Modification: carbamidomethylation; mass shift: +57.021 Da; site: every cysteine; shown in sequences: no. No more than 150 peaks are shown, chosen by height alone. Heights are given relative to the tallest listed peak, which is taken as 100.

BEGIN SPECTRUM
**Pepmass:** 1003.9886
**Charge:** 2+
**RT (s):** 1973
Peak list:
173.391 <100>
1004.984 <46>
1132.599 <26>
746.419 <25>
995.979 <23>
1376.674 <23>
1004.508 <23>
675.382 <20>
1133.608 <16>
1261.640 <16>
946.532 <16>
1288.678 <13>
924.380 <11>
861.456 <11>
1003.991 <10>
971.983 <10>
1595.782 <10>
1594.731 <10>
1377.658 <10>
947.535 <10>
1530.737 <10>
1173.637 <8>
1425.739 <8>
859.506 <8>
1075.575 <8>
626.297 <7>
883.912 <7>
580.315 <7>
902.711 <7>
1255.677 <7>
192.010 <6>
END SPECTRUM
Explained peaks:
y12	1132.599
y8	746.419
y14	1376.674
y7	675.382
y12 iso1	1133.608
y13	1261.640
y10	946.532
p^2	1003.991
y16	1594.731
y10 iso1	947.535
y16-CH4SO	1530.737
y9	859.506
y11	1075.575
Potential peptides: {"LGLEAM(ox)DEGESLASGTALAR": "probable"}
Modifications: oxidation on M6 | Molecular formula: C82H139N23O33S | Calculated mass: 2005.9626 Da | Matched intensity: 39% | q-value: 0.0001 | Species: Ferrimicrobium acidiphilum

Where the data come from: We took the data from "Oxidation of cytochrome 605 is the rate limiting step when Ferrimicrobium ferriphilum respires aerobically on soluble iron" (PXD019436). This sample is of Ferrimicrobium acidiphilum DSM 19497 origin. The sample: run type: fraction series; strain: DSM 19497; material: cells; fraction: basic reverse phase fraction 08. Digested with trypsin. Spectra were acquired by HCD fragmentation; the instrument was Orbitrap Fusion.